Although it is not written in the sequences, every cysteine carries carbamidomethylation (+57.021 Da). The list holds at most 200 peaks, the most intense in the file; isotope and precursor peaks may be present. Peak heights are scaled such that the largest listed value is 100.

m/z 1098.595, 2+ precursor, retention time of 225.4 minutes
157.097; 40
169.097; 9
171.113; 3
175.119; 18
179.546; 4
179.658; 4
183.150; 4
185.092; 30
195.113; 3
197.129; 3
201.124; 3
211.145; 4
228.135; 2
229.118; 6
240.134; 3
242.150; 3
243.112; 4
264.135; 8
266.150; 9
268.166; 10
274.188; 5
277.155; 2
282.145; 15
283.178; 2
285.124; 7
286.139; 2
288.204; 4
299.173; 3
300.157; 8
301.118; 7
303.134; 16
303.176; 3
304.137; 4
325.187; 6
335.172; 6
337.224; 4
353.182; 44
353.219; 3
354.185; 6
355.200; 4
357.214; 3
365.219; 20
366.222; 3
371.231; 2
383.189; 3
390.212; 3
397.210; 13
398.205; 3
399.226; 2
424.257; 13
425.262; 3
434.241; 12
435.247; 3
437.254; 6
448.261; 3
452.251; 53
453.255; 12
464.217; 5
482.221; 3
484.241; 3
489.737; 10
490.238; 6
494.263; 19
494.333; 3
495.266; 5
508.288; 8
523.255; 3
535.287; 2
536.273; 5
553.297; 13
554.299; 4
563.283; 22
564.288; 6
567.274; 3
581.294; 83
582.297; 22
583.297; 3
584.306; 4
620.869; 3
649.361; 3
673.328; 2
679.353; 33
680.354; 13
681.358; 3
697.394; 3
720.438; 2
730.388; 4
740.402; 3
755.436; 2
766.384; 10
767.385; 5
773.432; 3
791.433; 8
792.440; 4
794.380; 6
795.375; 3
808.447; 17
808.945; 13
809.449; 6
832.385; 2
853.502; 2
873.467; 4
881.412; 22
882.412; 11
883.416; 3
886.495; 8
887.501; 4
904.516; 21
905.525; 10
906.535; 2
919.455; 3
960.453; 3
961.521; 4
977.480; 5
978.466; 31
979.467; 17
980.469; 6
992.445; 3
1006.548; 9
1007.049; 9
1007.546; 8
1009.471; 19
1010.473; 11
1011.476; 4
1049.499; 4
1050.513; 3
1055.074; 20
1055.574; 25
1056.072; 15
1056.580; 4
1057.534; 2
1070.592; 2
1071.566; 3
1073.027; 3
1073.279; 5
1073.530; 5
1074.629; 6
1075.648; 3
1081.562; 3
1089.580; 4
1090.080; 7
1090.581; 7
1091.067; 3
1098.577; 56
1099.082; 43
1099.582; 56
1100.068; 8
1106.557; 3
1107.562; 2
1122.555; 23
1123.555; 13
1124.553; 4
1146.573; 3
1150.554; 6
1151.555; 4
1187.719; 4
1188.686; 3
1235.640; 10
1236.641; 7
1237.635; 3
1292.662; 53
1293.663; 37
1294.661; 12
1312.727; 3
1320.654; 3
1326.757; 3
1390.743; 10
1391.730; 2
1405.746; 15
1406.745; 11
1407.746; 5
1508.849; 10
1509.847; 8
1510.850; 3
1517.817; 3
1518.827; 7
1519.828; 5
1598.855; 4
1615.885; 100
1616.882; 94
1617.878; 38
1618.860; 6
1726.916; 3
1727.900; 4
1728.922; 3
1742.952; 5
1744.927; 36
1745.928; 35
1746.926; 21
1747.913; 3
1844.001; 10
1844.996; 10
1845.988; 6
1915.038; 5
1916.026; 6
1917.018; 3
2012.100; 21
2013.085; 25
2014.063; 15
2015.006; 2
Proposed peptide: SPPAVEPLLGLLQSDGNAYVR
Probability correct: 90%
Monoisotopic mass: 2195.1586 Da | Share of listed intensity explained: 71% | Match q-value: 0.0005 | Observed mass: 2195.175 Da | Termini: one end was not made by the enzyme
Interpreted peaks: 157.097 [a2], 169.097 [PA internal], 171.113 [AV internal], 175.119 [y1], 183.150 [PL-CO internal], 185.092 [b2], 195.113 [PP internal], 201.124 [VE-CO internal], 211.145 [PL internal], 229.118 [VE internal], 242.150 [LQ internal], 264.135 [b3-H2O], 266.150 [PPA internal], 268.166 [PAV internal], 274.188 [y2], 282.145 [b3], 300.157 [AVE internal], 325.187 [a4], 335.172 [b4-H2O], 353.182 [b4], 354.185 [b4 isotope], 365.219 [PPAV internal], 366.222 [PPAV internal isotope], 397.210 [PAVE internal], 424.257 [a5], 425.262 [a5 isotope], 434.241 [b5-H2O], 435.247 [b5-H2O isotope], 437.254 [y3], 452.251 [b5], 453.255 [b5 isotope], 494.263 [PPAVE internal], 494.333 [PLLGL internal], 495.266 [PPAVE internal isotope], 508.288 [y4], 553.297 [a6], 554.299 [a6 isotope], 563.283 [b6-H2O], 564.288 [b6-H2O isotope], 581.294 [b6], 582.297 [b6 isotope], 583.297 [b6 2nd isotope], 679.353 [y6], 680.354 [y6 isotope], 681.358 [y6 2nd isotope], 791.433 [b8], 792.440 [b8 isotope], 794.380 [y7], 808.447 [y15++], 808.945 [y15++ isotope], 809.449 [y15++ 2nd isotope], 881.412 [y8], 882.412 [y8 isotope], 883.416 [y8 2nd isotope], 904.516 [b9], 905.525 [b9 isotope], 906.535 [b9 2nd isotope], 992.445 [y9-NH3], 1006.548 [y19++], 1007.049 [y19++ isotope], 1007.546 [y19++ 2nd isotope], 1009.471 [y9], 1010.473 [y9 isotope], 1011.476 [y9 2nd isotope], 1055.074 [y20++], 1055.574 [y20++ isotope], 1056.072 [y20++ 2nd isotope], 1056.580 [y20++ 3rd isotope], 1074.629 [b11], 1089.580 [parent-H2O++], 1090.080 [parent-NH3++], 1090.581 [parent-NH3++ isotope], 1122.555 [y10], 1123.555 [y10 isotope], 1124.553 [y10 2nd isotope], 1235.640 [y11], 1236.641 [y11 isotope], 1237.635 [y11 2nd isotope], 1292.662 [y12], 1293.663 [y12 isotope], 1294.661 [y12 2nd isotope], 1405.746 [y13], 1406.745 [y13 isotope], 1407.746 [y13 2nd isotope], 1517.817 [b15], 1518.827 [y14], 1519.828 [y14 isotope], 1598.855 [y15-NH3], 1615.885 [y15], 1616.882 [y15 isotope], 1617.878 [y15 2nd isotope], 1726.916 [y16-H2O], 1727.900 [y16-NH3], 1744.927 [y16], 1745.928 [y16 isotope], 1746.926 [y16 2nd isotope], 1844.001 [y17], 1844.996 [y17 isotope], 1845.988 [y17 2nd isotope], 1915.038 [y18], 1916.026 [y18 isotope], 1917.018 [y18 2nd isotope], 2012.100 [y19]

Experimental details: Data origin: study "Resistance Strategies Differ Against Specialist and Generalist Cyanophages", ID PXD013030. Sample details: organism: Synechococcus; treatment: cyanophage infection. The enzyme used for digestion was trypsin. MS2 spectra: HCD, acquired on Q Exactive.